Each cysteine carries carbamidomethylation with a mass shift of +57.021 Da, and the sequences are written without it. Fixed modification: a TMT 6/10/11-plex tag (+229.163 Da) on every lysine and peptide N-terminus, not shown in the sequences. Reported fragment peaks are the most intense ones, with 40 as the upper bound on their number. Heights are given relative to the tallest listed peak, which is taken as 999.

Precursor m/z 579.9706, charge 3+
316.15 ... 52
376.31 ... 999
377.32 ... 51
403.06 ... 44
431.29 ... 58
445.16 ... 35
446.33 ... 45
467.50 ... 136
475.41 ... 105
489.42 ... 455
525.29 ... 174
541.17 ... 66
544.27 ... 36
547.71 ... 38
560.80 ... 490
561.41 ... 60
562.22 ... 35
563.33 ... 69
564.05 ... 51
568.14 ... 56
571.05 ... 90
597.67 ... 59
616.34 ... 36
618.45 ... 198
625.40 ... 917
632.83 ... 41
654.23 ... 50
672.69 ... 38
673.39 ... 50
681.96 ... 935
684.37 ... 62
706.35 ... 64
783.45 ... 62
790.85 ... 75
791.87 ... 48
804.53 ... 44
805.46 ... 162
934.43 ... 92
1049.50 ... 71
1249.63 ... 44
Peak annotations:
| m/z | ion |
|---|---|
| 376.31 | y1+ +K |
| 489.42 | y2+ +L |
| 618.45 | y3+ +E |
| 804.53 | y5+ +DA |
| 467.50 | y6++ +Q[+0.9840] |
| 446.33 | b2+ +SE |
| 706.35 | b4+ +ME |
| 805.46 | b5+ +V |
| 934.43 | b6+ +Q[+0.9840] |
| 1049.50 | b7+ +D |
| 525.29 | b7++ |
| 560.80 | b8++ +A |
| 1249.63 | b9+ +E |
| 625.40 | b9++ |
| 681.96 | b10++ +L |
| 616.34 | b9-H2O++ |
| 377.32 | y1+ isotope |
Leading candidate: SEMEVQ[+0.9840]DAELK 0.99
Species: Homo sapiens
Neutral mass: 1736.890 Da
Residues the ladder does not order: S1-E2, M3-E4

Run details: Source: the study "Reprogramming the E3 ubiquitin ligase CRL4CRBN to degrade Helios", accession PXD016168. Derived from Homo sapiens. Experimental condition: run type: fraction series; strain: Jurkat; material: cells; health: T-cell acute lymphoblastic leukemia cell line; time: 4 hours; tmt channels: vehicle (DMSO) x3, ALV1 1 µM, ALV2 1 µM; fraction: 14. Digestion enzyme: trypsin. Measured on Orbitrap Fusion Lumos (CID). Fragment tolerance: 0.5 m/z.